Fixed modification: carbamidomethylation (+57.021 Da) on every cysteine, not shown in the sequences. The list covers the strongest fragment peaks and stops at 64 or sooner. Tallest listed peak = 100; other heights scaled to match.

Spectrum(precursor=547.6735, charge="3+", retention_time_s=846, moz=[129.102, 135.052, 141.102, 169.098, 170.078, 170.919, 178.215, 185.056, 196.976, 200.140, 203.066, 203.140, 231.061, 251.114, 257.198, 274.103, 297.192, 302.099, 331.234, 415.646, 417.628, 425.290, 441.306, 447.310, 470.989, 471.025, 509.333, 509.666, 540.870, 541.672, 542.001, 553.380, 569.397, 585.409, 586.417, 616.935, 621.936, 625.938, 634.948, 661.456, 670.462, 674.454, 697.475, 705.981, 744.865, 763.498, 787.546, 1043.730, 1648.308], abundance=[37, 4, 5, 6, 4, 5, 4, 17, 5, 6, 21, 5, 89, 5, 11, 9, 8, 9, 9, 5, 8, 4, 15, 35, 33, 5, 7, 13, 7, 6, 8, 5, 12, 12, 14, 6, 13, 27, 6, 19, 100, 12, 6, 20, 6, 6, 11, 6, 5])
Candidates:
  DDAPAKKKLSKKKLA (high, 99%)
Elemental formula: C73H133N21O21
Calculated monoisotopic mass: 1639.9985 Da
Error: +0.1 ppm
Matched intensity: 69%
Bonds covered: 10 of 14
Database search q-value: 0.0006
Taxon: Trichoplusia ni
Ions assigned:
- 141.10: int AP-CO
- 169.10: int AP
- 200.14: int AK
- 203.07: a2
- 203.14: y2
- 231.06: b2
- 257.20: int KK
- 274.10: a3
- 297.19: int PAK
- 302.10: b3
- 331.23: y3
- 425.29: int PAKK
- 447.31: y12+++
- 470.99: y13+++
- 509.33: y14+++
- 541.67: prec-H2O+++
- 542.00: prec-NH3+++
- 553.38: int PAKKK
- 586.42: y10++
- 621.94: y11++
- 661.46: y12-H2O++
- 670.46: y12++
- 674.45: y6
- 705.98: y13++
- 763.50: y14++
- 787.55: y7
- 1043.73: y9

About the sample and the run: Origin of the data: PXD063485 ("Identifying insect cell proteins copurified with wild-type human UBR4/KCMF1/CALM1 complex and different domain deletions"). Source species: Trichoplusia ni. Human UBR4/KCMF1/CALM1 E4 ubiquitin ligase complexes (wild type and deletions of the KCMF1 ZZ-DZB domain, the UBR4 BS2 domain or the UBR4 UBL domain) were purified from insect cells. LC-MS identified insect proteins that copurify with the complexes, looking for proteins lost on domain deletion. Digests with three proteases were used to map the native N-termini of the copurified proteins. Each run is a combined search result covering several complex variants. Sample conditions: strain: High Five cells; material: purified recombinant human UBR4/KCMF1/CALM1 complex with copurified insect proteins; extract: HisTrap affinity and size-exclusion purification. Protease: Asp-N. Spectra from Orbitrap Exploris 480, fragmentation method HCD.